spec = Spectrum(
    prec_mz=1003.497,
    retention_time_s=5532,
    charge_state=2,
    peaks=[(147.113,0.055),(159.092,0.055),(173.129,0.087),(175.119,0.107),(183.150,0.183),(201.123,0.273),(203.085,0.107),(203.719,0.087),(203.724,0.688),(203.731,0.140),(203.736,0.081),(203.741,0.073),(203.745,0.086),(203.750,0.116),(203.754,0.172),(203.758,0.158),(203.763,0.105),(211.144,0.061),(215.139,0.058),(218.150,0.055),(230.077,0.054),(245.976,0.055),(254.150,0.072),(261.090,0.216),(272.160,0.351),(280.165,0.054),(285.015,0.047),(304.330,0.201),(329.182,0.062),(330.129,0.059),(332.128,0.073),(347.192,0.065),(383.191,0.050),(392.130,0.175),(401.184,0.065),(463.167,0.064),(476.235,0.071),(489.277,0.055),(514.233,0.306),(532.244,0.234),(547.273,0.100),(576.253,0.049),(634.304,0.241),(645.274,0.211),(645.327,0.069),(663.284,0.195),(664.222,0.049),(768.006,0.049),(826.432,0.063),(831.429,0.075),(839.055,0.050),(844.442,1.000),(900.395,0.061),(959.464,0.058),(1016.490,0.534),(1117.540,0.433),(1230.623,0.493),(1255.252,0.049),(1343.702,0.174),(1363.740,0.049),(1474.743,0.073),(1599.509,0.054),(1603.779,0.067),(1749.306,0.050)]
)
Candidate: SLAMEMILTGDPISAEEAK
ID confidence: very strong, 99%
Also possible: none
Modifications: none
Bond coverage: 16 of 18
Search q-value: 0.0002
Order not fixed by the main ion series: S1-L2, P12-I13
Assigned peaks: 844.44 = y8, 1016.49 = y10, 1230.62 = y12, 1117.54 = y11, 272.16 = b3, 514.23 = b5-H2O, 201.12 = b2, 634.30 = y6, 532.24 = b5, 261.09 = internal ME, 645.27 = b6-H2O, 663.28 = b6, 183.15 = internal PI-CO, 392.13 = internal MEM, 1343.70 = y13, 203.09 = internal AM, 547.27 = y5, 173.13 = a2, 332.13 = internal AME, 1474.74 = y14, 254.15 = b3-H2O, 476.24 = y4, 1603.78 = y15, 347.19 = y3, 463.17 = internal AMEM, 826.43 = y8-H2O, 329.18 = y3-H2O, 211.14 = internal PI, 330.13 = internal AEE, 959.46 = y9, 215.14 = internal LT, 218.15 = y2, 147.11 = y1, 383.19 = internal GDPI

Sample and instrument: The sample was digested using trypsin. Spectra from Q Exactive.